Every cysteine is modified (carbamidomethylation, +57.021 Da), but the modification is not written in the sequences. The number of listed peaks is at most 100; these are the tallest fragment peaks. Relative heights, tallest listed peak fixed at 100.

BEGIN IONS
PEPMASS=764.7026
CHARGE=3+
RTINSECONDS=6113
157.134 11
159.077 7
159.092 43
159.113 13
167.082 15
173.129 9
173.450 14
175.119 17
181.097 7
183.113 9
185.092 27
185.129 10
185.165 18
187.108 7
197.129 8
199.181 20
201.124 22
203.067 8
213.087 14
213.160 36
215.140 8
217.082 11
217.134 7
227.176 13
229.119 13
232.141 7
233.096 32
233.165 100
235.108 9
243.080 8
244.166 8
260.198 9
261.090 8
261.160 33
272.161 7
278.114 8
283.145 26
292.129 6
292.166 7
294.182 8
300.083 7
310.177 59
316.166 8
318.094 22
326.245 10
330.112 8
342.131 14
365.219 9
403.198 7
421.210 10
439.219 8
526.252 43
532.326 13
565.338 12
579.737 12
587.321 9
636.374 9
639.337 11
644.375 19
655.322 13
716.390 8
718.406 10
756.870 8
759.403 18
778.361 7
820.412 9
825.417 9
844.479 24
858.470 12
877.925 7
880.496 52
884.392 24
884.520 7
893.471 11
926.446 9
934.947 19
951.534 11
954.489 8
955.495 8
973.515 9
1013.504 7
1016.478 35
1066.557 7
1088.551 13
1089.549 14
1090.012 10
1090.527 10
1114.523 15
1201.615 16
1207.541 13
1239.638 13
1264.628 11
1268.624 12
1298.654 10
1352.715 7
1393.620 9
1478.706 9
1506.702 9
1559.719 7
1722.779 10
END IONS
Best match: LFYNDQNDRISTWISEYK
Posterior probability: 99%
Formula: C104H150N26O33 | Calculated monoisotopic mass: 2291.0859 Da | Precursor error: +0.0 ppm | Cleavages seen: 11 of 17 | Protein: ParB/Sulfiredoxin domain-containing protein (HMPREF0397_1791, D5RF06) | Location: 41-58 | Taxon: Fusobacterium nucleatum | Measured neutral mass: 2291.086 Da | Order not fixed by the main ion series: Q6-I10, S11-T12, Y17-K18
Fragment annotation: 159.092 imm W; 233.165 a2; 261.160 b2; 292.166 y2-H2O; 310.177 y2; 421.210 y3-H2O; 439.219 y3; 526.252 y4; 639.337 y5; 820.412 y13++; 825.417 y6; 877.925 y14++; 934.947 y15++; 1013.504 y8; 1016.478 y16++; 1090.012 y17++

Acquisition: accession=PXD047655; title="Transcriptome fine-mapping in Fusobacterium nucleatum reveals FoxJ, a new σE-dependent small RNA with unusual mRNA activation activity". The biological source of the sample is Fusobacterium nucleatum subsp. nucleatum ATCC 23726. The sample: strain: ATCC 23726; material: cells; genome: NZ_CP028109.1. Peptides were generated by digestion with trypsin. Instrument = Orbitrap Fusion; fragmentation = HCD.